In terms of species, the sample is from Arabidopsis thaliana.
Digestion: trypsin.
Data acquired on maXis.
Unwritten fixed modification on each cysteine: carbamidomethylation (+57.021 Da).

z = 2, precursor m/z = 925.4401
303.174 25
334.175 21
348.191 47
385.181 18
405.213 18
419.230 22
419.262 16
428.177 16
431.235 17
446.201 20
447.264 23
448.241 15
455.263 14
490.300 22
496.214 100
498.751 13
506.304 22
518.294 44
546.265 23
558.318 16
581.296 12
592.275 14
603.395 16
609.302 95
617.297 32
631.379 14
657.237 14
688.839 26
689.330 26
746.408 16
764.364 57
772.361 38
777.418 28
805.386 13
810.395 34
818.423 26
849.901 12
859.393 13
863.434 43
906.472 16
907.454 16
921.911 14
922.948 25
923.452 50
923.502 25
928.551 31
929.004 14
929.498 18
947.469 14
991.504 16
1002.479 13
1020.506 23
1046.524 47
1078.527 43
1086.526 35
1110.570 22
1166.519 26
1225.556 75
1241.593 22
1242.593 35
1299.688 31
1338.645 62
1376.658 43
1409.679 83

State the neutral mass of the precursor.
A neutral mass of 1848.866 Da follows from (m/z − 1.00728) × 2.

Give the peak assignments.
y2 +QR (303.174), y3 +Q (431.235), y4 +D (546.265), y5 +A (617.297), y6 +F (764.364), y7 +V (863.434), y8 +Q (991.504), y9 +S (1078.527), y10 +Y (1241.593), b4 (496.214), b5 +L (609.302), b6 +Y (772.361), b7 +S (859.393), b9 +QV (1086.526), b5-NH3 (592.275), int QQQ (385.181), int QLY (405.213)

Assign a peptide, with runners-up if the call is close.
(pyro)-QQQQLYSQVFADQQR, probability 90%

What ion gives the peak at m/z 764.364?
mz=764.364; ion=y6; description=the last 6 residues (FADQQR), charge 1+

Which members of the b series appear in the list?
b4, b5, b6, b7 and b9.

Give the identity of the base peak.
The peak at m/z 496.214 comes from b4, that is, the first 4 residues (QQQQ), charge 1+.